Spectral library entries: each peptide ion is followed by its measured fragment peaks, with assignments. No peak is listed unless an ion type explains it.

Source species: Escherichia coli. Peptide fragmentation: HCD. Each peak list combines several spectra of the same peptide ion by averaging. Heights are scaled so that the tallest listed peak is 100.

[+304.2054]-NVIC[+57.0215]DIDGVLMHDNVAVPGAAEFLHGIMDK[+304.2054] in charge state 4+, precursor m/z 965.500
110.072;100.00 [imm H]
226.120;18.49 [int PGA]
297.159;13.16 [int PGAA]
305.212;17.69 [cleaved tag]
419.257;26.22 [b1]
426.201;18.29 [int PGAAE]
451.319;62.01 [y1]
502.781;27.17 [y6++]
518.325;22.14 [b2]
631.414;14.78 [b3]
697.389;19.93 [y3]
845.455;23.65 [y13++]
867.495;38.26 [y5]
906.472;17.92 [b5]
950.973;14.14 [b14++]
1000.507;13.77 [b15++]
1004.556;24.46 [y6]
1036.026;24.93 [b16++]
1085.561;19.48 [b17++]
1134.584;15.28 [b7]
1191.607;16.59 [b8]
1290.684;15.64 [b9]
1403.772;12.15 [b10]
1689.907;13.82 [y13]
Chance of being right: 99%

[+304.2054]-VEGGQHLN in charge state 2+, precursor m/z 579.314
110.072;100.00 [imm H]
133.062;4.78 [y1]
305.211;8.37 [cleaved tag]
404.280;12.62 [b1]
456.747;8.51 [b6++]
533.325;5.92 [b2]
562.354;8.02 [a3]
647.367;6.15 [b4]
747.433;7.04 [a5]
775.427;31.86 [b5]
Chance of being right: 99%

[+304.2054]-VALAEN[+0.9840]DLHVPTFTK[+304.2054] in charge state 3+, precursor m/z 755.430
102.056;5.00 [imm E]
110.072;100.00 [imm H]
199.109;5.01 [int PT]
251.151;6.07 [int LH]
305.211;10.82 [cleaved tag]
404.279;15.97 [b1]
451.317;22.17 [y1]
475.317;8.32 [b2]
588.403;7.54 [b3]
634.844;11.58 [b9++]
659.437;5.46 [b4]
788.480;5.38 [b5]
897.535;28.91 [y5]
1018.537;18.27 [b7]
1131.622;20.43 [b8]
Chance of being right: 99%

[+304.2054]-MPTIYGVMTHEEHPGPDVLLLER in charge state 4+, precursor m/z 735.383
104.054;15.10 [imm M]
110.072;62.84 [imm H]
136.077;89.26 [imm Y]
155.083;10.12 [int PG]
171.114;8.84 [int PT-CO]
175.120;30.05 [y1]
181.098;13.00 [int PT-H2O]
199.109;8.58 [int PT]
213.088;10.96 [int PD]
239.116;10.41 [int TH]
267.111;12.39 [int HE]
305.211;16.28 [cleaved tag]
367.164;9.08 [int PGPD]
368.160;8.40 [int THE]
378.143;7.87 [int HEE-H2O]
396.154;10.32 [int HEE]
408.258;11.22 [a1]
417.249;7.61 [y3]
436.253;100.00 [b1]
530.333;11.22 [y4]
554.826;10.64 [y10++]
616.344;24.76 [b3-H2O]
634.355;29.39 [b3]
643.418;13.42 [y5]
742.488;20.43 [y6]
747.439;19.14 [b4]
820.930;6.90 [y14++]
954.570;12.76 [y8]
967.526;10.88 [b6]
1011.591;19.29 [y9]
1108.644;51.90 [y10]
1245.705;8.71 [y11]
Chance of being right: 99%

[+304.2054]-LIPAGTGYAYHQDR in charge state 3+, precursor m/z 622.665
110.072;46.58 [imm H]
136.077;75.29 [imm Y]
175.120;41.82 [y1]
226.120;18.41 [int PAG]
305.211;33.20 [cleaved tag]
418.213;13.13 [y3]
418.296;100.00 [b1]
531.381;68.21 [b2]
555.268;22.08 [y4]
718.329;18.55 [y5]
789.367;21.17 [y6]
1009.456;13.65 [y8]
Chance of being right: 99%